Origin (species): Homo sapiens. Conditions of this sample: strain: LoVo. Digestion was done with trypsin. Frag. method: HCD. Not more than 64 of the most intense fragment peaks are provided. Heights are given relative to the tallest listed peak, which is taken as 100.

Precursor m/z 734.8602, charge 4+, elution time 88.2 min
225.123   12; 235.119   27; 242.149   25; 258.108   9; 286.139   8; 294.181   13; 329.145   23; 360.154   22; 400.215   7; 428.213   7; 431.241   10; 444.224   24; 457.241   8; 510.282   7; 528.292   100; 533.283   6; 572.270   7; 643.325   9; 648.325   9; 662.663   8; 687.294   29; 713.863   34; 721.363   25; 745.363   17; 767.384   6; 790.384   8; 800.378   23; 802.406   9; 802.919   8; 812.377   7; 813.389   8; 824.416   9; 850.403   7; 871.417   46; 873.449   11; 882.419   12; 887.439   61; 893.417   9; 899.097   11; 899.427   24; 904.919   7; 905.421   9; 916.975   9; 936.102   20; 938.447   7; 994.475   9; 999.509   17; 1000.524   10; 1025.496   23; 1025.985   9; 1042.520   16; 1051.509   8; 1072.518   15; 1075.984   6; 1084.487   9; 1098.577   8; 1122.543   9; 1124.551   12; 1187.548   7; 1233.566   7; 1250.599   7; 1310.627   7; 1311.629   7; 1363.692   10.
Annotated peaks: {"294.181": "y(2)", "431.241": "y(3)", "528.292": "y(4)", "643.325": "y(5)", "790.384": "y(6)", "887.439": "y(7)", "444.224": "y(7)++", "1072.518": "y(9)", "1187.548": "y(10)", "994.475": "y(17)++", "899.097": "y(23)+++", "242.149": "b(2)", "1250.599": "b(11)", "1363.692": "b(12)", "1025.496": "b(18)++", "510.282": "y(4)-H2O", "225.123": "b(2)-NH3", "1233.566": "b(11)-NH3", "802.406": "b(14)-NH3++", "329.145": "int(EAQ)", "360.154": "int(PFD)", "899.427": "y(23)+++ 13C"}
Candidate: IQEEAQHLTEAIKEEN[Deamidated]GQPFDPHFK 0.98
Modifications: deamidation on N16 | Molecular formula: C130H194N34O44 | Share of listed intensity explained: 46% | Bond coverage: 12 of 24 | Source protein: Cytochrome P450 2J2 (CYP2J2, P51589) | Location: 159-183 | Neutral mass: 2935.412 Da